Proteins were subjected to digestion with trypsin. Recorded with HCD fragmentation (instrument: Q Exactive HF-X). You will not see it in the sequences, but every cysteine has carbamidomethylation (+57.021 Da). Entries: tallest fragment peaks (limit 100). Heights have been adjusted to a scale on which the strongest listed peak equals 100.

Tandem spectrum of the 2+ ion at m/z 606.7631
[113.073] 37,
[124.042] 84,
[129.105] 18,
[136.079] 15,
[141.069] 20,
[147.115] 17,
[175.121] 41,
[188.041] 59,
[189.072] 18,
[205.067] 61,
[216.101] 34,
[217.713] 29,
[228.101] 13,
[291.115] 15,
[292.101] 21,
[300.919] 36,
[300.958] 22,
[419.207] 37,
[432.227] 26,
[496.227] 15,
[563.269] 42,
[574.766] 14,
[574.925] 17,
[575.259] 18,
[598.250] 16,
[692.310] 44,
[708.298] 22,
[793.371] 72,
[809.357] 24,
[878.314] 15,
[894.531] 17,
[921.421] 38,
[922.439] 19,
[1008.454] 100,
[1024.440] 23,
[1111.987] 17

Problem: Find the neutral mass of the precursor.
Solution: Take the m/z, subtract 1.00728, multiply what remains by 2, and you get 1211.512 Da.

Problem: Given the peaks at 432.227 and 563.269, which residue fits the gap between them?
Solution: That is a gap of 131.042, so it matches methionine (M) (residue mass 131.040).

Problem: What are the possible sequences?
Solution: GM[+15.9949]SQTEMQER (confidence 0.99)

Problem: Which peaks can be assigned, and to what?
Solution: b2-CH4SO (141.069), y1 (175.121), b2 (205.067), b3-CH4SO (228.101), b3 (292.101), y3 (432.227), y4 (563.269), parent-CH4SO²⁺ (574.766), parent-NH3²⁺ (598.250), y5 (692.310), y7 (921.421), y8 (1008.454)

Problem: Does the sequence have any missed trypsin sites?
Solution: No missed sites.